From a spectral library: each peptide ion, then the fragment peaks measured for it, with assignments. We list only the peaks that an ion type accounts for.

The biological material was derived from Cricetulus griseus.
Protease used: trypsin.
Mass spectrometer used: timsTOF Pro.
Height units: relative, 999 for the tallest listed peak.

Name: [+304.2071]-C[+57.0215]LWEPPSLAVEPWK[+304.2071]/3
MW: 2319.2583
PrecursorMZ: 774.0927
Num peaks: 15
159.093 314 immonium W
451.320 183 y1
465.243 56 b1
466.267 79 int(PPSLA)
565.332 32 y7-NH3++
578.325 179 b2
637.397 174 y2
714.417 77 y10++
734.448 631 y3
764.406 195 b3
845.481 38 y4-H2O
863.488 94 y4
865.458 67 a4
893.449 999 b4
1233.711 30 y8
Est. probability: 99%